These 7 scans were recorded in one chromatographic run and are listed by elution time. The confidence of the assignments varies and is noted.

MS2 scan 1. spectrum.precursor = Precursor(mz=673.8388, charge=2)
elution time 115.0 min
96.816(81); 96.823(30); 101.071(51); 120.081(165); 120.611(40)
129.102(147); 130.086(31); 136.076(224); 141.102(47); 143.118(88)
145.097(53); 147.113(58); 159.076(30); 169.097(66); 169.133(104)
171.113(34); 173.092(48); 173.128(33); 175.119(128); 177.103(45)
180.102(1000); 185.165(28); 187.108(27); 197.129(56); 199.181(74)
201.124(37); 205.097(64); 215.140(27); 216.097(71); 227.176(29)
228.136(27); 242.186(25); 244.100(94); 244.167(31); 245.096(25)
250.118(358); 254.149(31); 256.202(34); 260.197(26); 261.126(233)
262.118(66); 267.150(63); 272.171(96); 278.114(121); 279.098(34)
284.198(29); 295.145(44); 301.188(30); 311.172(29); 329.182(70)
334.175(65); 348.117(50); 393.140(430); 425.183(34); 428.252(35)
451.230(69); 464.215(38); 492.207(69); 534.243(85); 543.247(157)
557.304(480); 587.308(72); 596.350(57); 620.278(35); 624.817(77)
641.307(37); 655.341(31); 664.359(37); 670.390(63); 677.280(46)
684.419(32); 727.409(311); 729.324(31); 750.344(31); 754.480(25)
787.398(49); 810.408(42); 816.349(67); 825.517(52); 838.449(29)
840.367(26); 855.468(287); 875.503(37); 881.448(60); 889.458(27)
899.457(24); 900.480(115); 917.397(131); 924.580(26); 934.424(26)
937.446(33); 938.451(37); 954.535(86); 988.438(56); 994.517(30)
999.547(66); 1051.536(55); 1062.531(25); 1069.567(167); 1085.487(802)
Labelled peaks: y1 = 175.119, y2 = 272.171, y5 = 557.304, y6 = 670.390, y7 = 727.409, y8 = 855.468, y9 = 954.535, y10 = 1069.567, b2 = 278.114, b3 = 393.140, b4 = 492.207, y8-NH3 = 838.449, a2 = 250.118, a4 = 464.215, immonium Q = 101.071, immonium Y = 136.076
Proposed peptide: (cam)-GYDVQGLPSTPR
Match confidence: 70%
Other contenders: none

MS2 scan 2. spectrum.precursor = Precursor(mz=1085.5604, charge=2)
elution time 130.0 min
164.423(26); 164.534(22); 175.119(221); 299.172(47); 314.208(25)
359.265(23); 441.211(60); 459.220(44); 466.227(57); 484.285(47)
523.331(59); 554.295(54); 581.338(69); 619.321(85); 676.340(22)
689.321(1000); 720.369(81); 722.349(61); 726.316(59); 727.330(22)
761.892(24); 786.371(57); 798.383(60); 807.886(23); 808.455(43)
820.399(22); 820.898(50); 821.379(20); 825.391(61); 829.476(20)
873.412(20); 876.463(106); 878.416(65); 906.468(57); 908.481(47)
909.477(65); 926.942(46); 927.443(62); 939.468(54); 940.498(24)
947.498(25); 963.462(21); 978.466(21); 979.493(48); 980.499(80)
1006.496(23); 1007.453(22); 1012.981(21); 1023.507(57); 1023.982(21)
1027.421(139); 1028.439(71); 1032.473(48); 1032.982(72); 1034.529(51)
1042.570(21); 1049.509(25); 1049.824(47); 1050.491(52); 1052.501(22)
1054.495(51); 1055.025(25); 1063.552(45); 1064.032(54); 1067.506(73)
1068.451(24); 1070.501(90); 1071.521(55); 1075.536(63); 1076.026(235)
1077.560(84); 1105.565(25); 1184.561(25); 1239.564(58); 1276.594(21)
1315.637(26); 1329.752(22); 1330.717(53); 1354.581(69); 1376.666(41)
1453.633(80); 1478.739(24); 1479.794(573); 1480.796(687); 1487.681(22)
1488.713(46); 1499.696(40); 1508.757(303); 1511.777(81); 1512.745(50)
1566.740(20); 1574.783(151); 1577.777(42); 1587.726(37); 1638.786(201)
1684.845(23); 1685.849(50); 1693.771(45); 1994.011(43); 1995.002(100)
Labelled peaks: y1 = 175.119, y6 = 689.321, y14 = 1488.713, y16 = 1684.845, b4 = 484.285, b5 = 581.338, b14 = 1479.794, b19 = 1994.011, y10-H2O = 1028.439, p-H2O^2 = 1075.536, p-NH3^2 = 1076.026, b14 isotope = 1480.796, y16 isotope = 1685.849, b19 isotope = 1995.002
Proposed peptide: VVREPVPFVVQGGDPQSSDR with an M+2 precursor
Match confidence: 30%
Other contenders: none

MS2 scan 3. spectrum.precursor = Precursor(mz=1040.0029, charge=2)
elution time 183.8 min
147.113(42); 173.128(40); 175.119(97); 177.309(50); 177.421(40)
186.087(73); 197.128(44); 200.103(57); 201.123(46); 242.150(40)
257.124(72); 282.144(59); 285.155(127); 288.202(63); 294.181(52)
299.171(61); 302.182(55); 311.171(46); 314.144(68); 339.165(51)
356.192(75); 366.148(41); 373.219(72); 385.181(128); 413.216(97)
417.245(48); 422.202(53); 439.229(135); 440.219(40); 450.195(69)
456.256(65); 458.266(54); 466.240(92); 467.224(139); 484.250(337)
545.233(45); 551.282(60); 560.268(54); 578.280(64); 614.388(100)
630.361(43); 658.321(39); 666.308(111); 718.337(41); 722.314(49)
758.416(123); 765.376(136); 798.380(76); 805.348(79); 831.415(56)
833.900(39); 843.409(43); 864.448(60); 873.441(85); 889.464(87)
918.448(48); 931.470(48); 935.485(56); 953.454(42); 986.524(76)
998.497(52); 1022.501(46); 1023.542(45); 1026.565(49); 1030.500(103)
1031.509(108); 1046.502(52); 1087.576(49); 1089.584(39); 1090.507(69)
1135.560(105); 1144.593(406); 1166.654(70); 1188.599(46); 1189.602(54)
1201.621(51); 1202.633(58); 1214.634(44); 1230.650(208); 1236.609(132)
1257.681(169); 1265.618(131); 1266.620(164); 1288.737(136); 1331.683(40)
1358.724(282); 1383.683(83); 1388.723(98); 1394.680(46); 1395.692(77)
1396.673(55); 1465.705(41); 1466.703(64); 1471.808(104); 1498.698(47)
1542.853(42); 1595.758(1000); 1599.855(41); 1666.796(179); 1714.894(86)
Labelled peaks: y1 = 147.113, y2 = 294.181, y4 = 551.282, y5 = 666.308, y6 = 765.376, y7 = 864.448, y8 = 935.485, y10 = 1135.560, y11 = 1236.609, y12 = 1383.683, y13 = 1498.698, y14 = 1595.758, y14^2 = 798.380, y15 = 1666.796, y15^2 = 833.900, b3 = 285.155, b4 = 413.216, b5 = 484.250, y8-NH3 = 918.448, y17-NH3^2 = 953.454, b5-H2O = 466.240, b5-NH3 = 467.224, b14-H2O = 1395.692, b14-NH3 = 1396.673, a5 = 456.256, int GQQ = 314.144, int GQQA = 385.181
Proposed peptide: VGQQAPDFTAT(fo)AVVDQEFK
Match confidence: 85%
Other contenders: none

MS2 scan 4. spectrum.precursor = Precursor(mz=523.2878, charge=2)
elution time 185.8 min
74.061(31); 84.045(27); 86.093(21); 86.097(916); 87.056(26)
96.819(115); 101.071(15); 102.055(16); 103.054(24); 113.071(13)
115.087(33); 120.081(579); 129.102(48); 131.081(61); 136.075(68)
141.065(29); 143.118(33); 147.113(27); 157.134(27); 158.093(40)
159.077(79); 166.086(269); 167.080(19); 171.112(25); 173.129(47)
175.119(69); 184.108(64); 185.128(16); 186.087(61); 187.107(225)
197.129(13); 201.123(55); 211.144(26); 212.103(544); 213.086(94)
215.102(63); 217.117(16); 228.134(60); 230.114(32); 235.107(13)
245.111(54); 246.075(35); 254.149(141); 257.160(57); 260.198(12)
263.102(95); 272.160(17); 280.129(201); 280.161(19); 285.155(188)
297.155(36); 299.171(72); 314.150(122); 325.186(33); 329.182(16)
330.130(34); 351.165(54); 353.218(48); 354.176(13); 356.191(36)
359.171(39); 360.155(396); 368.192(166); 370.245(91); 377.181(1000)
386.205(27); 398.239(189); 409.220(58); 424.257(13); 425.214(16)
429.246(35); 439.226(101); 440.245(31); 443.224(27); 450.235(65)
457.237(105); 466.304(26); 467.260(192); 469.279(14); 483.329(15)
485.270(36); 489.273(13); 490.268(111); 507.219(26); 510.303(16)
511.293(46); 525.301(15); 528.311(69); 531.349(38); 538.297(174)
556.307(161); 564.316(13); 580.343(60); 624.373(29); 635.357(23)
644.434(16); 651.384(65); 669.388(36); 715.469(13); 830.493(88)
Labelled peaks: y1 = 166.086, y2 = 280.129, y3 = 377.181, y4 = 490.268, b2 = 159.077, b3 = 272.160, b4 = 329.182, b5 = 386.205, b6 = 457.237, b7 = 556.307, b8 = 669.388, y2-NH3 = 263.102, y3-H2O = 359.171, y3-NH3 = 360.155, b2-H2O = 141.065, b3-H2O = 254.149, b5-H2O = 368.192, b6-H2O = 439.226, b7-H2O = 538.297, b8-H2O = 651.384, a2 = 131.081, a6 = 429.246, a7 = 528.311, int IG-CO = 143.118, int IG = 171.112, int SI-CO = 173.129, int PN-CO = 184.108, int GGA = 186.087, int SI = 201.123, int IP = 211.144, int PN = 212.103, int IGG = 228.134, int GGAV = 285.155, int IGGA = 299.171, int IPN = 325.186, int VIPN = 424.257, immonium L/I = 86.097, immonium N = 87.056, immonium F = 120.081
Proposed peptide: ASIGGAVIPNF
Match confidence: 99%
Other contenders: none

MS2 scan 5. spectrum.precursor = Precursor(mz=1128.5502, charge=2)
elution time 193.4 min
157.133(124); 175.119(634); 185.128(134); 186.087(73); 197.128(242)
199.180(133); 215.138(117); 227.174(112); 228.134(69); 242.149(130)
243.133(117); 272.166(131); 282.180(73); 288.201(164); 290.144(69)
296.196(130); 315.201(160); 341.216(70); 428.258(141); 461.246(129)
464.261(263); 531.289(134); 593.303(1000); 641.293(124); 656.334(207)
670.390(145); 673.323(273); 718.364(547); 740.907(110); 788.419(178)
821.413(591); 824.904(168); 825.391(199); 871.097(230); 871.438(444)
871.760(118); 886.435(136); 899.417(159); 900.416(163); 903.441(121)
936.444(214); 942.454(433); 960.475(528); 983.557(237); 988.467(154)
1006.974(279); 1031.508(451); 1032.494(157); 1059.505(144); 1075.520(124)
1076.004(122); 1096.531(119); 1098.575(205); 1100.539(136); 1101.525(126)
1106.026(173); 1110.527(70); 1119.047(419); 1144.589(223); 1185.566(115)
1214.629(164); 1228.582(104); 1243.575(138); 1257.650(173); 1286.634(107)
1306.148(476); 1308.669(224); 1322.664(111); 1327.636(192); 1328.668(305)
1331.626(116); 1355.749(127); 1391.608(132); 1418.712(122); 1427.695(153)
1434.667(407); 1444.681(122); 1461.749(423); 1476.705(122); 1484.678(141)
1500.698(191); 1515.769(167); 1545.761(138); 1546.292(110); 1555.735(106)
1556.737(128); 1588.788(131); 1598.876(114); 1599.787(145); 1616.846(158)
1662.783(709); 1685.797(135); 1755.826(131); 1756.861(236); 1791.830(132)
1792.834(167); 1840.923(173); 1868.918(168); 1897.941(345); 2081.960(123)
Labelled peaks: y1 = 175.119, y4 = 464.261, y5 = 593.303, y7 = 821.413, y8 = 936.444, y12^2 = 718.364, y16^2 = 942.454, y17^2 = 1006.974, b2 = 243.133, b12 = 1434.667, b14 = 1662.783, b15 = 1791.830, a2 = 215.138, p-H2O^2 = 1119.047, b15 isotope = 1792.834
Proposed peptide: LEELGYDLTREDLDEAFAR with an M+1 precursor
Match confidence: 90%
Other contenders: none

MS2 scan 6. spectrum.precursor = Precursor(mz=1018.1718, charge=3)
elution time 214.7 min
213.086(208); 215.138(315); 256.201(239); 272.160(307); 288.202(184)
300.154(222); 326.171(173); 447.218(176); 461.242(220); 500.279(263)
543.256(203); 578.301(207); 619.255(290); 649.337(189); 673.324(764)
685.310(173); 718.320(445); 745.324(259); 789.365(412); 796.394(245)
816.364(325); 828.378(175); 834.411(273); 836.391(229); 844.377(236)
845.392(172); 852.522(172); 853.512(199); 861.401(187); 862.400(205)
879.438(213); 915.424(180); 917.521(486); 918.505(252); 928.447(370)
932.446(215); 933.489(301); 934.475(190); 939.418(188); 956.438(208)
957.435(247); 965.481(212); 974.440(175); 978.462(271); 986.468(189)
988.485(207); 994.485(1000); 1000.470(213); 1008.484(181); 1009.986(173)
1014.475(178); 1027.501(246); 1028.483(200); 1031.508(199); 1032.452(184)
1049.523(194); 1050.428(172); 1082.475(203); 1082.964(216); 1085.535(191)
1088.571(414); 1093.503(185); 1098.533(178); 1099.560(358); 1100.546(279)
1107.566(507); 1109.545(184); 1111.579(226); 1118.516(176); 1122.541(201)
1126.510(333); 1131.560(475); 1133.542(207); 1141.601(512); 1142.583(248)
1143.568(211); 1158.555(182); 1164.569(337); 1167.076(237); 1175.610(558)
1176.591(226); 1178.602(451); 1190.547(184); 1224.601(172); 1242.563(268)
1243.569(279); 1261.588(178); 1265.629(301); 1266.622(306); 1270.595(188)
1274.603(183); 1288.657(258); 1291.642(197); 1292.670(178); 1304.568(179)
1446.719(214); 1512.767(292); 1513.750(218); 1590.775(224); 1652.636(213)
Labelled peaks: y9 = 917.521, y11 = 1088.571, y12 = 1175.610, y23^2 = 1131.560, y24^2 = 1167.076, b3 = 300.154, b6 = 619.255, b7 = 718.320, b8 = 789.365, b10 = 957.435, b11 = 1014.475, b13 = 1242.563, y9-CH4SO = 853.512, y20-H2O^2 = 1009.986, y23-CH4SO^2 = 1099.560, y23-H2O^2 = 1122.541, y24-NH3^2 = 1158.555, b12-H2O = 1093.503, a3 = 272.160, b13 isotope = 1243.569
Proposed peptide: ADIMGMVAPAGPMYQAGTLSGNPLAM(ox)TAGIK with an M+2 precursor
Match confidence: 90%
Other contenders: none

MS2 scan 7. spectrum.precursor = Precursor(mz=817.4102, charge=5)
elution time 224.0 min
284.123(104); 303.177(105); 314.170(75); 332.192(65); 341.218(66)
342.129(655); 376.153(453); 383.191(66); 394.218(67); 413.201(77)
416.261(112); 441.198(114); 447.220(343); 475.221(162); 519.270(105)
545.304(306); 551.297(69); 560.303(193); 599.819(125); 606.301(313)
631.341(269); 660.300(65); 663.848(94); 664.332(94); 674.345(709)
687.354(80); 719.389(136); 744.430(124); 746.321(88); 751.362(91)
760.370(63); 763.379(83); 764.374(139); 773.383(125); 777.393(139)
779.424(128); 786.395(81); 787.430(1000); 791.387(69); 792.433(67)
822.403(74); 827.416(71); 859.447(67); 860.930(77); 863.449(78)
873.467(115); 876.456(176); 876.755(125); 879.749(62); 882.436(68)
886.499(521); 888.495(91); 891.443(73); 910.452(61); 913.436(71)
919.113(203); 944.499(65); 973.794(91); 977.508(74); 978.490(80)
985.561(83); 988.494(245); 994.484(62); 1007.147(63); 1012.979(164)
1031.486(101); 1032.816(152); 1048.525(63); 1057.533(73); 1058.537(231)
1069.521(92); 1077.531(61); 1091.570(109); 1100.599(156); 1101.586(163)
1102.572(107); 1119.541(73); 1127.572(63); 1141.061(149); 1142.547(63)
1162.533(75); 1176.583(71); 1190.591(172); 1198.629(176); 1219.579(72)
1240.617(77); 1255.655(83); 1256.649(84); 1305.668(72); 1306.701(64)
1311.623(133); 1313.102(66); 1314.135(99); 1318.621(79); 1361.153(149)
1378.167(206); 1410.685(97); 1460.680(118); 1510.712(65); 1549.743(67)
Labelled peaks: y2 = 303.177, y3 = 416.261, y4 = 545.304, y5 = 674.345, y6 = 787.430, y6^2 = 394.218, y7 = 886.499, y8 = 985.561, y9 = 1100.599, y11^2 = 663.848, b3 = 376.153, b4 = 475.221, b6 = 660.300, b7 = 773.383, b23^2 = 1314.135, b24^2 = 1378.167, b24^3 = 919.113, b26^3 = 994.484, b27^3 = 1032.816, y19-H2O^2 = 1141.061, b22-H2O^2 = 1240.617, int DVV = 314.170, int PED = 342.129, int PEDV = 441.198
Proposed peptide: M(ox)EVVGQLFDPTLHEAVLREESTEQPEDVVIEELQR with an M+2 precursor
Match confidence: 90%
Other contenders: none

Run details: The sample: organism: Synechococcus; treatment: uninfected. The protein sample was treated with trypsin for digestion. Acquisition: HCD on Q Exactive.